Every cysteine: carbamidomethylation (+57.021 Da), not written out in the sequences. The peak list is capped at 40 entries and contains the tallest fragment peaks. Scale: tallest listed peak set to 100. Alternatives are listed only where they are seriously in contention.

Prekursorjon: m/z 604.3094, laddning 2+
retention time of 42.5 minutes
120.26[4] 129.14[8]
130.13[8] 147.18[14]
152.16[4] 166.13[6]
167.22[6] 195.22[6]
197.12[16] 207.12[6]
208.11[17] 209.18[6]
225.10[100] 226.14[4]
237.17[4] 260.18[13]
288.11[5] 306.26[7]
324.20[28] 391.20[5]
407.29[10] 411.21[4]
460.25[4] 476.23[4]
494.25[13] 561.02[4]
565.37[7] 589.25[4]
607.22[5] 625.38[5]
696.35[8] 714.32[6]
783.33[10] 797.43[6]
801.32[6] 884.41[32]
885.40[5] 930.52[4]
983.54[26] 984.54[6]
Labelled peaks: 225.10 -> b2 | 884.41 -> y8 | 324.20 -> b3 | 983.54 -> y9 | 208.11 -> b2-NH3 | 197.12 -> a2 | 147.18 -> y1 | 260.18 -> y2 | 494.25 -> y4 | 783.33 -> b8-H2O | 407.29 -> y3 | 129.14 -> y1-H2O | 696.35 -> y6 | 565.37 -> y5 | 306.26 -> b3-H2O | 714.32 -> b7 | 207.12 -> b2-H2O | 801.32 -> b8 | 984.54 -> y9 isotope | 797.43 -> y7 | 625.38 -> b6-H2O | 885.40 -> y8 isotope | 930.52 -> b9-H2O | 411.21 -> b4 | 476.23 -> y4-H2O | 561.02 -> y10 2+
Possible identities:
  SHVSTMASFLK	99%
Modifications: none; Monoisotopic mass: 1206.6067 Da; Precursor mass error: -2.0 ppm; Matched intensity: 83%; Protein match: Drebrin-like protein (DBNL, Q9UJU6); Specificity: one end was not made by the enzyme; Order taken from the database: none

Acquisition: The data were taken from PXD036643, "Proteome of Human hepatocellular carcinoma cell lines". Sample from Homo sapiens. The sample: run type: fraction series; strain: HCCLM3; material: cultured cells; health: hepatocellular carcinoma; medium: DMEM with 10% fetal bovine serum; extract: whole-cell lysate tryptic peptides, high-pH reversed-phase fractionated; fraction: 6. The digesting enzyme was trypsin. Which instrument and fragmentation? Q Exactive HF and HCD. Fragments were measured at unit resolution, so match them within 0.5 m/z.